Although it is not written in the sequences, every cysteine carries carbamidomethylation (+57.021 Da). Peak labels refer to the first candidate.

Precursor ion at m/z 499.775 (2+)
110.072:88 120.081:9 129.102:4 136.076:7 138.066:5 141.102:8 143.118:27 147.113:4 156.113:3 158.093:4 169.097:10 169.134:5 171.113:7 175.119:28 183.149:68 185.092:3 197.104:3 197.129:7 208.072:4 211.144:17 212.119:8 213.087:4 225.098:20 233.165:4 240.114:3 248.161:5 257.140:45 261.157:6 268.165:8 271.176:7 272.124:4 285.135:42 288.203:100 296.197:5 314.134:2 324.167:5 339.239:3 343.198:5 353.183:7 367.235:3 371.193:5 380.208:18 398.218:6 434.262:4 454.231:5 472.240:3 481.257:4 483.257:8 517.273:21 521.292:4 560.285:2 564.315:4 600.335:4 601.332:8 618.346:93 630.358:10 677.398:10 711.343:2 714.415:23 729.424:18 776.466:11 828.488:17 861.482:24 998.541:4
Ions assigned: 110.072 = imm. H, 120.081 = imm. F, 158.093 = y1-NH3, 175.119 = y1, 185.092 = int(PD-CO), 213.087 = int(PD), 233.165 = int(FI-CO), 257.140 = a2, 261.157 = int(FI), 271.176 = y2-NH3, 285.135 = b2, 288.203 = y2, 314.134 = int(TPD), 380.208 = b3-H2O, 398.218 = b3, 481.257 = b4-H2O, 483.257 = y4-NH3, 601.332 = y5, 711.343 = b6, 714.415 = y6, 861.482 = y7, 998.541 = parent
Candidates: {"HFITPDIR": "98%"}
Mods: none
Molecular formula: C46H71N13O12
Bond coverage: 5 of 7
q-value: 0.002
Cleavage: one end was not made by the enzyme

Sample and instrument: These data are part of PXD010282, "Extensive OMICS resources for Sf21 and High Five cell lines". Species in the dataset: Spodoptera frugiperda and Trichoplusia ni. Sample conditions: strain: Sf21; material: cells; extract: tryptic peptides, high pH reversed-phase prefractionated; method: MaxQuant Andromeda peak list, HCD FTMS. Enzymatic digestion was performed using trypsin. Processing: isotope clusters collapsed and converted to charge 1; other peaks left as measured.